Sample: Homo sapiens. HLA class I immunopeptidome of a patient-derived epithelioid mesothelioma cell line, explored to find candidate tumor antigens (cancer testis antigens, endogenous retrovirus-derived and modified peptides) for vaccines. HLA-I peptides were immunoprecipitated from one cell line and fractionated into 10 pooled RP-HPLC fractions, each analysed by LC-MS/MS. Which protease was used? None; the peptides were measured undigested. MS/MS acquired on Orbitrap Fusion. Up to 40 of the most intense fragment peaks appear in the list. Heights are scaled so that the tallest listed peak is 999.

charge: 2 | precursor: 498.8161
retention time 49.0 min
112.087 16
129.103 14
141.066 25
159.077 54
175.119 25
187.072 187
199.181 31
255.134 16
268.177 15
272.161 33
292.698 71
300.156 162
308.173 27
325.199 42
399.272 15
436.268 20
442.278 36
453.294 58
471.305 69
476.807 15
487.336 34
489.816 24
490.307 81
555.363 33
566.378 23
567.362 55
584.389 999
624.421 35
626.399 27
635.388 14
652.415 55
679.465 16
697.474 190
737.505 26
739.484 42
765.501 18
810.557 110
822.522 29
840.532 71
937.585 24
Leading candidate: GELLPARKI - very high
Chemical formula: C45H81N13O12
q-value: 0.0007
Protein match: Bridge-like lipid transfer protein family member 2 (BLTP2, Q14667)
Species: Homo sapiens
Order not fixed by the main ion series: G1-E2, A6-I9
Peak identities: 487.336 [y4], 584.389 [y5], 292.698 [y5 2+], 697.474 [y6], 810.557 [y7], 187.072 [b2], 300.156 [b3], 399.272 [y3-NH3], 567.362 [y5-NH3], 159.077 [a2], 272.161 [a3], 325.199 [PAR internal], 453.294 [PARK internal], 112.087 [Imm-R-NH3]